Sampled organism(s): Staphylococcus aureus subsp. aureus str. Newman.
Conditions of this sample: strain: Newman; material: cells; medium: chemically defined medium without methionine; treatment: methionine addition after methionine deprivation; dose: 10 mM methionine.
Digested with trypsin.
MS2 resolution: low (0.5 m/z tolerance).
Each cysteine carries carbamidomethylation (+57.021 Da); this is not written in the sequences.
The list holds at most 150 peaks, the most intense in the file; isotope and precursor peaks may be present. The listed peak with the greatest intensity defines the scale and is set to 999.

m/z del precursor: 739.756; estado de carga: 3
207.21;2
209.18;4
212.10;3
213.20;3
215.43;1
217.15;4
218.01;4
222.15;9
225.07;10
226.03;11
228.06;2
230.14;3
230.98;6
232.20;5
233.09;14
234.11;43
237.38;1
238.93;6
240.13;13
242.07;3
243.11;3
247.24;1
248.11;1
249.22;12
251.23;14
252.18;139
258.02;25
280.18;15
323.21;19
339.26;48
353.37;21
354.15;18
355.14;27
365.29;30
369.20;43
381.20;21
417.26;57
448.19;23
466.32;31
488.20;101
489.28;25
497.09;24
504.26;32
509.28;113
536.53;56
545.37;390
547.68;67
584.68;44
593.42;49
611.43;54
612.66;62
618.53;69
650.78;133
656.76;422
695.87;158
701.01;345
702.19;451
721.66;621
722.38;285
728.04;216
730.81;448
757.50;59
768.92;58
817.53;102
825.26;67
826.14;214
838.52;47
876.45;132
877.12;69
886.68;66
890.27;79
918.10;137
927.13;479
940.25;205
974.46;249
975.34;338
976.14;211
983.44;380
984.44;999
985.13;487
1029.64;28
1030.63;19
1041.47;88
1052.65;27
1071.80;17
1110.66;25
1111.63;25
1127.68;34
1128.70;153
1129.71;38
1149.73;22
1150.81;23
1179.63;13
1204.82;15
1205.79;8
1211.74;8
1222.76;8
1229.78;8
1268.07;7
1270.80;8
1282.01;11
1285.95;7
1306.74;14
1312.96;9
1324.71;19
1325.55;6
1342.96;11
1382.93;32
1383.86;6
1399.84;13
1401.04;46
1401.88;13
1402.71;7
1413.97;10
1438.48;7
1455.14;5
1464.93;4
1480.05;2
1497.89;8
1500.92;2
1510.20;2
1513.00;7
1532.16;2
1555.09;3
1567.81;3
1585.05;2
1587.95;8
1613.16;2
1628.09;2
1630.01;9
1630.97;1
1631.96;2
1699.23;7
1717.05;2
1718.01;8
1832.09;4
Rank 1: IK[+8.0142]DTTNK[+8.0142]PVDTSR[+10.0083]PTVVSPK[+8.0142] 99%
PTMs: a heavy SILAC label on K2, a heavy SILAC label on K7, a heavy SILAC label on R13 and a heavy SILAC label on K20 | Monoisotopic mass: 2216.2466 Da | Cleavages seen: 10 of 19 | Measured neutral mass: 2216.246 Da | Order not shown by the fragments: P8-D10, T11-V17, P19-K20
Peak assignments:
984.44: y18++
927.13: y17++
702.19: y19+++
656.76: y18+++
545.37: y10++
983.44: b18++
701.01: y13++
974.46: b18-H2O++
826.14: y15++
940.25: b17++
1128.70: b10+
252.18: y2+
918.10: y17-H2O++
876.45: y16++
817.53: b7+
618.53: y17+++
768.92: y14++
536.53: y10-H2O++
339.26: y3+
1401.04: y13+
1129.71: b10+ iso1
466.32: b4+
365.29: b3+
1052.65: y19++
1110.66: b10-H2O+
448.19: b4-H2O+
1401.88: y13+ iso1